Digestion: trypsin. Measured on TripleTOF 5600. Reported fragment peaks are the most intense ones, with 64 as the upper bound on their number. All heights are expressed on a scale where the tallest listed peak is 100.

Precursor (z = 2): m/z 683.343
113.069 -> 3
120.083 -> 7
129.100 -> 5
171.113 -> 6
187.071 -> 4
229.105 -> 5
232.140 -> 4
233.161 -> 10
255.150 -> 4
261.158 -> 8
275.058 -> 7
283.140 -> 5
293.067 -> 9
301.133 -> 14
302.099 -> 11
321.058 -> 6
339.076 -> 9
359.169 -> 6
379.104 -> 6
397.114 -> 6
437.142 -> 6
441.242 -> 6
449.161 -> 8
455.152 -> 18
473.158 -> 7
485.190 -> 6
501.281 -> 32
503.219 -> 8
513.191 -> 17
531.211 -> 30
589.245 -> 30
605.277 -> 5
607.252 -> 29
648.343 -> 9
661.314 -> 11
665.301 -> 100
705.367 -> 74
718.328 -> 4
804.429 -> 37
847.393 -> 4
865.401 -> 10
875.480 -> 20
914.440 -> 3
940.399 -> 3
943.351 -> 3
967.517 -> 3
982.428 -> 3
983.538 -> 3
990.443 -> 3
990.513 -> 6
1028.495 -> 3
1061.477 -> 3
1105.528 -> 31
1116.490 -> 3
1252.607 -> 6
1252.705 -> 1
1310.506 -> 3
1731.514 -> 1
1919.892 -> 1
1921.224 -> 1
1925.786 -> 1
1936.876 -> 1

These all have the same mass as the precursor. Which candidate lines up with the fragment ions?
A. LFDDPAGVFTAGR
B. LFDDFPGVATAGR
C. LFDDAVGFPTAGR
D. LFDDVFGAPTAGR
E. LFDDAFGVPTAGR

Option: C; peptide: LFDDAVGFPTAGR.

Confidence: 0.99
Assignments: imm(F) at 120.083; y2 at 232.140; a2 at 233.161; b2 at 261.158; internal-DDA at 302.099; y5 at 501.281; y6 at 648.343; b6 at 661.314; y7 at 705.367; b7 at 718.328; y8 at 804.429; b8-H2O at 847.393; b8 at 865.401; y9 at 875.480; y10 at 990.513; y11 at 1105.528; y12 at 1252.607